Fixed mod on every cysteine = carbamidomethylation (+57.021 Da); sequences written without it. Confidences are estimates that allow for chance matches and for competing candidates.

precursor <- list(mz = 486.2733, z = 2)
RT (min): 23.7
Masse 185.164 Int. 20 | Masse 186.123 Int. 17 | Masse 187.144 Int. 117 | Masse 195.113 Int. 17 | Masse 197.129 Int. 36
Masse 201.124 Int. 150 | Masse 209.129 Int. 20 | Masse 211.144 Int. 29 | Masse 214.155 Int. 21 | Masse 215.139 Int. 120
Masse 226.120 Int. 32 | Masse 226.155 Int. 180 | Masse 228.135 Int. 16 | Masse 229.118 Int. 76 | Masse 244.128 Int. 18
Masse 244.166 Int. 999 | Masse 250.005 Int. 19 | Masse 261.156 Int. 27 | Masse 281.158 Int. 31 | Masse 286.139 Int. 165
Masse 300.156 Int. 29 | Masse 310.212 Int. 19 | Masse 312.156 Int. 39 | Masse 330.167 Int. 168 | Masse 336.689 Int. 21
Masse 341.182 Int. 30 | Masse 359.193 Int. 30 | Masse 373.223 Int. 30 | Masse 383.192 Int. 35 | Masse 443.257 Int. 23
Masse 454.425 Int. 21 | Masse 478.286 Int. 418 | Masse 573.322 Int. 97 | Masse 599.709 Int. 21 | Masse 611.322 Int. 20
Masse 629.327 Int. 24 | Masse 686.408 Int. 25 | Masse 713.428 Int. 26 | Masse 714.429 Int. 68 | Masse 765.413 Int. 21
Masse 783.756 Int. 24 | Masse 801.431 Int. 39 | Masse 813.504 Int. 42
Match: VADITLDPK 99%
Modified residues: none | Chemical formula: C43H74N10O15 | Calculated monoisotopic mass: 970.5335 Da | Precursor error: -1.5 ppm | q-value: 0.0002 | Observed mass: 970.532 Da | Order not shown by the fragments: V1-A2, T5-L6, P8-K9
Identified fragments: 187.144 (IT-CO internal), 197.129 (IT-H2O internal), 201.124 (DI-CO internal), 215.139 (IT internal), 226.155 (y2-H2O), 229.118 (DI internal), 244.166 (y2), 286.139 (b3), 300.156 (ADI internal), 312.156 (DIT-H2O internal), 330.167 (DIT internal), 341.182 (y3-H2O), 359.193 (y3), 573.322 (y5), 686.408 (y6), 801.431 (y7)

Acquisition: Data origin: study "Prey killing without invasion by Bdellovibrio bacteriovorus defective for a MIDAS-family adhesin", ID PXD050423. Recorded for this sample: organism: Escherichia coli prey with Bdellovibrio bacteriovorus predator; strain: B. bacteriovorus HD100 Δbd0875 on E. coli S17-1; material: empty bdelloplasts enriched by Percoll gradient; genotype: predator deletion of bd0875 (MIDAS adhesin). The peptides result from digestion with trypsin. The measurements used Q Exactive as the mass spectrometer and HCD for fragmentation.